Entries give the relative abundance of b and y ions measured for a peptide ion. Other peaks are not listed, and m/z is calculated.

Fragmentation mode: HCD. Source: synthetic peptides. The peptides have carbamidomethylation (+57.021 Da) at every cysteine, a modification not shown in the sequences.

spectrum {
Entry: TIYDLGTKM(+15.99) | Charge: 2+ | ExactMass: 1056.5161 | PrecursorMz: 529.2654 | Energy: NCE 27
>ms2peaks
{166.053, 900} [y1+] {215.139, 3701} [b2+] {294.148, 600} [y2+] {378.202, 200} [b3+] {395.196, 300} [y3+] {422.199, 700} [y7++]
{452.217, 1700} [y4+] {493.229, 500} [b4+] {565.301, 1700} [y5+] {606.313, 100} [b5+] {680.328, 2000} [y6+] {843.392, 10000} [y7+]
{956.476, 100} [y8+]
}

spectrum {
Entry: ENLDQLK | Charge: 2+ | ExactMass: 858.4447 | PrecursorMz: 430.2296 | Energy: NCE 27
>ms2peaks
{147.113, 4199} [y1+] {244.093, 2200} [b2+] {260.197, 3201} [y2+] {308.687, 1000} [y5++] {357.177, 1200} [b3+] {365.708, 200} [y6++]
{388.255, 2400} [y3+] {503.282, 10000} [y4+] {616.366, 6099} [y5+] {730.409, 1100} [y6+]
}

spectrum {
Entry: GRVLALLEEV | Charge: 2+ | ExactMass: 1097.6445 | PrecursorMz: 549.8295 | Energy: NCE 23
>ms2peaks
{118.086, 1500} [y1+] {247.129, 2200} [y2+] {305.705, 200} [b6++] {362.247, 1400} [b7++] {376.171, 1000} [y3+] {426.282, 600} [b4+]
{426.769, 2700} [b8++] {489.255, 600} [y4+] {491.290, 2100} [b9++] {497.319, 1100} [b5+] {602.340, 200} [y5+] {610.404, 4099} [b6+]
{673.377, 100} [y6+] {723.488, 6499} [b7+] {852.530, 10000} [b8+] {981.573, 4199} [b9+]
}

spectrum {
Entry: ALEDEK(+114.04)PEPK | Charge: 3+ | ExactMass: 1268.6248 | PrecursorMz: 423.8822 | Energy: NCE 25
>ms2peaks
{147.113, 500} [y1+] {185.128, 3799} [b2+] {235.634, 1300} [y4++] {244.166, 7798} [y2+] {314.171, 300} [b3+] {356.703, 600} [y5++]
{421.224, 400} [y6++] {429.198, 400} [b4+] {470.261, 10000} [y4+] {478.738, 1000} [y7++] {543.259, 2200} [y8++] {558.241, 600} [b5+]
{599.801, 1500} [y9++] {712.399, 1100} [y5+] {800.378, 300} [b6+] {841.441, 700} [y6+] {956.468, 1100} [y7+] {1085.511, 200} [y8+]
}

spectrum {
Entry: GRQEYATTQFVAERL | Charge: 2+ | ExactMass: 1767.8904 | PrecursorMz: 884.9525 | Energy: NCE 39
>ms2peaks
{214.130, 10000} [b2+] {288.203, 8521} [y2+] {342.188, 1852} [b3+] {403.693, 1111} [b7++] {417.246, 1852} [y3+] {471.231, 6294} [b4+]
{488.283, 4443} [y4+] {587.351, 2964} [y5+] {591.781, 1852} [b10++] {634.294, 2964} [b5+] {705.331, 5928} [b6+] {734.420, 3333} [y6+]
{778.391, 1482} [y13++] {806.379, 7778} [b7+] {819.405, 2222} [b14++] {862.478, 4443} [y7+] {907.427, 4075} [b8+] {963.526, 4075} [y8+]
{1035.485, 8887} [b9+] {1064.573, 6665} [y9+] {1135.611, 9258} [y10+] {1182.554, 5928} [b10+] {1281.622, 2964} [b11+] {1298.674, 8521} [y11+]
{1352.659, 1482} [b12+] {1427.717, 2964} [y12+] {1481.702, 1852} [b13+] {1555.775, 3704} [y13+]
}